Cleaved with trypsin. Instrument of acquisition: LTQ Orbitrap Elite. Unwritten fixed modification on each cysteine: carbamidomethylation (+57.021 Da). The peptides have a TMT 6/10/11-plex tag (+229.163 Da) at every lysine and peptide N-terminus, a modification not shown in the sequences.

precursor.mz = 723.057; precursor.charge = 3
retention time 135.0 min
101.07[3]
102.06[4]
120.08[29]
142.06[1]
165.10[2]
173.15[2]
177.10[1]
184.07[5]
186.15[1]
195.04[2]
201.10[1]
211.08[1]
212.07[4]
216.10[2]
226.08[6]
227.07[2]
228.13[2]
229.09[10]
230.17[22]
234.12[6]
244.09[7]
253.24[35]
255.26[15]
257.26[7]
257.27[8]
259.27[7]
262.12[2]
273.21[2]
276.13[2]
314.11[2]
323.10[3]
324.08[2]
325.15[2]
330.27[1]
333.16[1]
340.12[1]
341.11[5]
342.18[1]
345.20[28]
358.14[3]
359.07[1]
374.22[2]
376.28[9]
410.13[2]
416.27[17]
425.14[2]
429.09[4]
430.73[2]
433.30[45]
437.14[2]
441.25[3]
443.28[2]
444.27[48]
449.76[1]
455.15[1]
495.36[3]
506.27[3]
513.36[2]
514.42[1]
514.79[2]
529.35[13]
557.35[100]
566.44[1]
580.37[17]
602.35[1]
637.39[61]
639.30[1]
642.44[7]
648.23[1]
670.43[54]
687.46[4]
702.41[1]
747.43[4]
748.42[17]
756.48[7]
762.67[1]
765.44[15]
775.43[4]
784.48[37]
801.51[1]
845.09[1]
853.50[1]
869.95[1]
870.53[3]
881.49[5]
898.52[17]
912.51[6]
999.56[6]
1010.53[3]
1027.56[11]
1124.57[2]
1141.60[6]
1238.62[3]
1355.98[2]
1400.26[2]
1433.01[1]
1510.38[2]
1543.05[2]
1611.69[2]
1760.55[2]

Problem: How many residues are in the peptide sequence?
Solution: Peptide length = 15 residues.

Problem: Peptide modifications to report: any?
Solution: The answer is no.

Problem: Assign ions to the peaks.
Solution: 376.28 [y1] | 433.30 [y2] | 580.37 [y3] | 637.39 [y4] | 765.44 [y5] | 912.51 [y6] | 345.20 [b1] | 444.27 [b2] | 557.35 [b3] | 670.43 [b4] | 784.48 [b5] | 898.52 [b6] | 1027.56 [b7] | 1141.60 [b8] | 748.42 [y5-NH3] | 881.49 [b6-NH3] | 1010.53 [b7-NH3] | 1124.57 [b8-NH3] | 1238.62 [b9-NH3] | 416.27 [a2] | 529.35 [a3] | 642.44 [a4] | 756.48 [a5] | 870.53 [a6] | 201.10 [int(NN-CO)] | 216.10 [int(NE-CO)] | 226.08 [int(NE-H2O)] | 228.13 [int(LN)] | 229.09 [int(NN)] | 234.12 [int(NF-CO)] | 244.09 [int(NE)] | 262.12 [int(NF)] | 276.13 [int(FQ)] | 333.16 [int(FQG)] | 340.12 [int(NNE-H2O)] | 342.18 [int(LNN)] | 358.14 [int(NNE)] | 101.07 [immonium Q] | 102.06 [immonium E] | 120.08 [immonium F] | 230.17 [intact tag]

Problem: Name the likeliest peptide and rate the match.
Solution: DVLLNNENNFQGFGK
Confidence: near certain
Could also be: none found